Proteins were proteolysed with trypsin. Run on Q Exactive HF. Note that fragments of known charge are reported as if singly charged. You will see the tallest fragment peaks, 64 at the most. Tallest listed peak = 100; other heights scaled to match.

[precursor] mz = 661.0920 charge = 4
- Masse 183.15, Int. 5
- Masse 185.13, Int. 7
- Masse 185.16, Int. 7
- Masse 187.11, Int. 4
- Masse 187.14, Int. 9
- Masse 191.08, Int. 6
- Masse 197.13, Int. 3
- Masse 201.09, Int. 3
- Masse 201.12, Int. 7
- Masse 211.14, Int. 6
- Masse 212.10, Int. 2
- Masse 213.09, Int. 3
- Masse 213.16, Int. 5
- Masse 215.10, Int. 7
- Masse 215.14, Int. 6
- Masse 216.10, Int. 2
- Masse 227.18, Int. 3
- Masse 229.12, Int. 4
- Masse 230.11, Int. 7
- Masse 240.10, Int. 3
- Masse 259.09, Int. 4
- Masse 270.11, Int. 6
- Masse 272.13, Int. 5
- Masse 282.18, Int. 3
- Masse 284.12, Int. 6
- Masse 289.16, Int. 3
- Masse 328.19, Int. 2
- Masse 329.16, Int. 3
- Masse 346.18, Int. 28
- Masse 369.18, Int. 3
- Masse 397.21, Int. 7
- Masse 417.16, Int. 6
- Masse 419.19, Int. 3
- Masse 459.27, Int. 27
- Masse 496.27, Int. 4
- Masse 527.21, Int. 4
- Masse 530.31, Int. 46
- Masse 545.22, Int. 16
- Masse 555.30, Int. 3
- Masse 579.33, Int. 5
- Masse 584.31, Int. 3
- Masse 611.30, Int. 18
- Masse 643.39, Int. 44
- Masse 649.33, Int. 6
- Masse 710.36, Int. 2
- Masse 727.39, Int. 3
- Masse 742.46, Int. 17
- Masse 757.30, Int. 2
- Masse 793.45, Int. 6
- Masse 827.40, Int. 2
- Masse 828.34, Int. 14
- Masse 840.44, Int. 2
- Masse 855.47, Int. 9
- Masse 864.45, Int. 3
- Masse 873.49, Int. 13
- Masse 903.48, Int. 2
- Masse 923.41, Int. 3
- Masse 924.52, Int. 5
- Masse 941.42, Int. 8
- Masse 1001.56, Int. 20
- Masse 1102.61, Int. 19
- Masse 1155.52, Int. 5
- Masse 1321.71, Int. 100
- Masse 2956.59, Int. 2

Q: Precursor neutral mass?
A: Multiplying (m/z − 1.00728) by 4 gives a neutral mass of 2640.339 Da.

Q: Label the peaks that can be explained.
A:
| m/z | ion |
|---|---|
| 530.31 | y5 |
| 643.39 | y6 |
| 346.18 | y3 |
| 459.27 | y4 |
| 1001.56 | y10 |
| 1102.61 | y11 |
| 611.30 | int PDAIVD |
| 742.46 | y7 |
| 545.22 | b5 |
| 828.34 | b8 |
| 873.49 | y8 |
| 187.14 | int TL-CO |
| 941.42 | b9 |
| 230.11 | int TGA |
| 185.16 | int IV-CO |
| 185.13 | int AI |
| 215.10 | int VD |
| 397.21 | int PDAI |
| 417.16 | b4 |
| 284.12 | int PDA |
| 270.11 | b3-H2O |
| 215.14 | int TL |
| 1155.52 | b11 |
| 213.16 | int IV |
| 187.11 | int VD-CO |
| 259.09 | int EE |
| 527.21 | b5-H2O |
| 213.09 | int PD |
| 289.16 | y2 |
| 197.13 | int TL-H2O |
| 923.41 | b9-H2O |
| 329.16 | y3-NH3 |
| 757.30 | b7 |
| 328.19 | int IVD |
| 212.10 | int TGA-H2O |

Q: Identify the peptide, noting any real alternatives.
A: ASEEQPDAIVDVATLTGAMVLALGNR, 99%

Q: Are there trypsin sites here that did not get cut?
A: No missed cleavages.

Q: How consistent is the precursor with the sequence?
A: The error is -1.5 ppm relative to the theoretical m/z of 661.0930.

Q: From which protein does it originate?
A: Probable cytosol aminopeptidase (pepA, A0ABY3Z7W7), residues 372 to 397.

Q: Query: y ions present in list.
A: y2, y3, y4, y5, y6, y7, y8, y10 and y11.